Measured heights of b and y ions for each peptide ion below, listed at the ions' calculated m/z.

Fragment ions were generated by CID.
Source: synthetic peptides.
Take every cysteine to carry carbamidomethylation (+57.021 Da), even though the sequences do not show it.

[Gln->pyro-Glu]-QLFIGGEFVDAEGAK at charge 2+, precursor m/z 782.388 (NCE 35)
```
'275.17' '11' <y3>
'345.18' '1' <y7++>
'372.19' '16' <b3>
'404.21' '9' <y4>
'475.25' '12' <y5>
'485.28' '46' <b4>
'511.74' '2' <y10++>
'540.25' '1' <y11++>
'542.30' '25' <b5>
'590.28' '82' <y6>
'596.80' '53' <y12++>
'599.32' '14' <b6>
'670.33' '48' <y13++>
'689.35' '34' <y7>
'726.87' '8' <y14++>
'728.36' '44' <b7>
'836.41' '84' <y8>
'875.43' '33' <b8>
'965.46' '17' <y9>
'974.50' '58' <b9>
'1022.48' '29' <y10>
'1079.50' '100' <y11>
'1089.53' '7' <b10>
'1160.56' '7' <b11>
'1192.58' '3' <y12>
'1289.60' '10' <b12>
'1346.63' '1' <b13>
'1417.66' '8' <b14>
```

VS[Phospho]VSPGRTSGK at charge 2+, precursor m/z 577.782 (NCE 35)
```
'204.13' '2' <y2>
'267.07' '5' <b2>
'274.66' '2' <y5++>
'291.17' '4' <y3>
'351.70' '6' <y7++>
'366.14' '7' <b3>
'382.18' '2' <b7++>
'392.21' '9' <y4>
'395.21' '7' <y8++>
'432.70' '2' <b8++>
'444.75' '100' <y9++>
'453.17' '17' <b4>
'476.22' '3' <b9++>
'504.73' '9' <b10++>
'528.25' '59' <y10++>
'548.32' '3' <y5>
'550.23' '24' <b5>
'702.39' '73' <y7>
'763.35' '7' <b7>
'789.42' '46' <y8>
'864.40' '9' <b8>
'888.49' '6' <y9>
'951.43' '2' <b9>
'1008.45' '4' <b10>
```

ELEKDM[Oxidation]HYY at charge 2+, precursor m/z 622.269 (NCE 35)
```
'243.13' '7' <b2>
'345.14' '50' <y2>
'372.18' '3' <b3>
'436.68' '20' <y6++>
'450.20' '33' <b7++>
'482.20' '17' <y3>
'500.27' '17' <b4>
'501.21' '20' <y7++>
'531.73' '100' <b8++>
'557.75' '27' <y8++>
'615.30' '10' <b5>
'629.24' '27' <y4>
'744.27' '33' <y5>
'762.33' '7' <b6>
'872.36' '23' <y6>
'899.39' '57' <b7>
'1001.40' '23' <y7>
```